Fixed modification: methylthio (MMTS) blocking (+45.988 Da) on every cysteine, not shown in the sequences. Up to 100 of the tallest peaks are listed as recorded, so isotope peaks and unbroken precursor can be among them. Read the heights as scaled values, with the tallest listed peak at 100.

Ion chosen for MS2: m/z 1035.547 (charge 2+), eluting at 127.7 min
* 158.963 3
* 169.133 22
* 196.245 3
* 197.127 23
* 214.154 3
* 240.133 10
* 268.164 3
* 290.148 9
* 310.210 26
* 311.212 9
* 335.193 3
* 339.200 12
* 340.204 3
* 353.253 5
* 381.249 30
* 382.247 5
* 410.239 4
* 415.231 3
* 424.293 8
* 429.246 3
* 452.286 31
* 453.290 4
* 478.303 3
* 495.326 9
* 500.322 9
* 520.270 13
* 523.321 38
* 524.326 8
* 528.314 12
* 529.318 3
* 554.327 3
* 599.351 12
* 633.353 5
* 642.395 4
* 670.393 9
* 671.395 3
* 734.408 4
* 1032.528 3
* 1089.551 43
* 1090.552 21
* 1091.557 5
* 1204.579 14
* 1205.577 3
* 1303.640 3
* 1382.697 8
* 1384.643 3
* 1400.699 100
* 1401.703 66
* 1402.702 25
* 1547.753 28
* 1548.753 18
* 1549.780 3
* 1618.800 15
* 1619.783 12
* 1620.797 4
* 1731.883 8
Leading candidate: AAPVLAFPVDGPNSTIGGASTK (prob. 99%)
Formula: C92H148N24O30 | Monoisotopic mass: 2069.0793 Da | Intensity explained: 89% | Bond coverage: 13 of 21 | Protein: Protein PAL1 (PAL1, Q05518) | Protein positions: 270-291 | Species: Saccharomyces cerevisiae | Order not shown by the fragments: A1-P3, P12-S14, G17-A19, S20-K22
Fragment ions:
- y3, 335.193
- y6, 520.270
- y7, 633.353
- y8, 734.408
- y11, 1032.528
- y12, 1089.551
- y13, 1204.579
- y14, 1303.640
- y15, 1400.699
- y16, 1547.753
- y17, 1618.800
- y18, 1731.883
- b3, 240.133
- b4, 339.200
- b5, 452.286
- b6, 523.321
- b7, 670.393
- y15-H2O, 1382.697
- a5, 424.293
- a6, 495.326
- a7, 642.395
- internal PV-CO, 169.133
- internal PV, 197.127
- internal APV, 268.164
- internal PVL, 310.210
- internal APVL, 381.249
- internal AFPV, 415.231
- internal LAFP, 429.246
- internal PVLAF, 528.314
- internal PVL+i, 311.212
- b4+i, 340.204
- b5+i, 453.290
- b6+i, 524.326
- internal PVLAF+i, 529.318
- b7+i, 671.395
- y12+i, 1090.552
- y12+2i, 1091.557
- y13+i, 1205.577
- y15+i, 1401.703
- y15+2i, 1402.702
- y16+i, 1548.753

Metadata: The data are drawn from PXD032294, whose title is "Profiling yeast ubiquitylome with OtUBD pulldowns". The sample was sourced from Saccharomyces cerevisiae. Recorded for this sample: material: whole cell lysate, affinity pulldown eluate; medium: YPD; time: mid-exponential phase. Digestion of the proteins employed trypsin. Instrument: Q Exactive.